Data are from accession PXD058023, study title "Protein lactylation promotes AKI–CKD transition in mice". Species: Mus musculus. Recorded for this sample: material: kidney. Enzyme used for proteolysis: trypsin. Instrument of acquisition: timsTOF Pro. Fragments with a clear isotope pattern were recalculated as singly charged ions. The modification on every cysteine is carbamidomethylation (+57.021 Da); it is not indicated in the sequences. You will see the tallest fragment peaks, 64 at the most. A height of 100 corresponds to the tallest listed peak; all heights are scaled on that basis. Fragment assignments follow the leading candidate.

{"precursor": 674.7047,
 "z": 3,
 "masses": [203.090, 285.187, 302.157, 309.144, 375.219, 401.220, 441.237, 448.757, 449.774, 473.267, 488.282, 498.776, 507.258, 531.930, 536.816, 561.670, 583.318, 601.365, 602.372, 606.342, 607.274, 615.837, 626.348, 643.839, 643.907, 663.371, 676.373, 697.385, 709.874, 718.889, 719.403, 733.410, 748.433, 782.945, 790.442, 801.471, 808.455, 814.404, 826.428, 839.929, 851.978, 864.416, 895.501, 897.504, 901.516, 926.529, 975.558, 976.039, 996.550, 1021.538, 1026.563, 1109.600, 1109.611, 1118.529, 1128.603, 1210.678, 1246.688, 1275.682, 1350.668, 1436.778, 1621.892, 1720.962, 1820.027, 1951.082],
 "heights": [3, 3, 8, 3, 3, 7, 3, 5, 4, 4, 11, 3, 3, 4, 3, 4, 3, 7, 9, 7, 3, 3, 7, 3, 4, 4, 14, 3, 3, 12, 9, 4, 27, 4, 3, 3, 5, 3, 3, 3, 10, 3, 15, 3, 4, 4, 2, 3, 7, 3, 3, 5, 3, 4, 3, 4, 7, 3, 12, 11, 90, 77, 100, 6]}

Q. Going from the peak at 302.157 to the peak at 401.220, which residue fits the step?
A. Gap of 99.063 observed, consistent with residue mass 99.068 for valine (V).

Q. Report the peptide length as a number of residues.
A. It contains 17 residues.

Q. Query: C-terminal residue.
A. R (arginine).

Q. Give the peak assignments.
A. y4 = 488.28, y5 +L = 601.37, y6 +F = 748.43, y7 +F = 895.50, y8 +T = 996.55, y8^2+ = 498.78, y9 +K[hydroxyisobutyryl] = 1210.68, y11 +PE = 1436.78, y11^2+ = 718.89, y12^2+ +K = 782.95, y13 +G = 1621.89, y14 +V = 1720.96, y15 +V = 1820.03, y16 +M = 1951.08, y16^2+ = 976.04, b3 +AMV = 302.16, b4 +V = 401.22, b9 = 1026.56, y14-H2O^2+ = 851.98, y15-H2O^2+ = 901.52, b10-H2O = 1109.60

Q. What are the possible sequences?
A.
#1 AMVVGKPEK[hydroxyisobutyryl]TFFLEALR: 90%

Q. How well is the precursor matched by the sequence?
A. The calculated value is m/z 674.7079, and the resulting error is -4.8 ppm.

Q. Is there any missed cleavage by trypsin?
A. None were missed.

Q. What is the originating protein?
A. Haloacid dehalogenase-like hydrolase domain-containing protein 2 (Hdhd2, Q3UGR5), residues 174 to 190.